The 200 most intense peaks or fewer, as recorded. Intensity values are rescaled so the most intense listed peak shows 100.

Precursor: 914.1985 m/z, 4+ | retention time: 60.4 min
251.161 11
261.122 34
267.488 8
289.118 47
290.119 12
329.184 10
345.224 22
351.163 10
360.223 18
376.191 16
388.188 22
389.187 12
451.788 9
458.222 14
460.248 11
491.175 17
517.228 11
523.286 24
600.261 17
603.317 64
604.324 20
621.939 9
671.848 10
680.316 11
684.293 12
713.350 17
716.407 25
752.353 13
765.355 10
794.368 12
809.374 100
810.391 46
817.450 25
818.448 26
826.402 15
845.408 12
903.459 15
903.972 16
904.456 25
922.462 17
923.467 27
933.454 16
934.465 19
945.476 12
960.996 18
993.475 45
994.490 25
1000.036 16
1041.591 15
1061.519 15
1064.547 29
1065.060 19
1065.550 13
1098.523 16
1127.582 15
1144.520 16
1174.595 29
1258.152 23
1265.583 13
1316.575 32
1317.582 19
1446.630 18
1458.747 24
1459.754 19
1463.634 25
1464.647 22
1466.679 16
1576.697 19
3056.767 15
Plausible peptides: {"GLLGNGNAEPYDDFLLIDGTLAENSAALGNDYGVGK": "strong"}
Modified residues: none | Formula: C160H245N41O57 | Calculated mass: 3652.7533 Da | Precursor error: +3.2 ppm | Backbone bonds with an ion: 10 of 35 | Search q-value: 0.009 | From protein: Apolipophorins (apolpp, Q9V496) | Residues: 2913-2948 | Organism: Drosophila melanogaster | Order not fixed by the main ion series: G1-E9, Y11-D13, L15-S25, N30-D31, G33-K36
Identified fragments: y4 360.223, int(PYDD) 491.175, y5 523.286, y7 752.353, y8 809.374, b9 826.402, y9-H2O 904.456, y9 922.462, b10 923.467, y11 1064.547, y11 M+1 1065.550, b13 1316.575, b13 M+1 1317.582, b14-NH3 1446.630, b14 1463.634, b14 M+1 1464.647

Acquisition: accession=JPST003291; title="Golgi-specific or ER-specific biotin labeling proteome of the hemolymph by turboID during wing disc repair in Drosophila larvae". The origin of the sample is Drosophila melanogaster. Sample conditions: material: larval hemolymph; genotype: fat body Mgat2-V5-TurboID (Golgi-targeted); treatment: wing disc ablation. The peptides result from digestion with trypsin. The mass spectrometer used was Q Exactive, with HCD as the fragmentation method.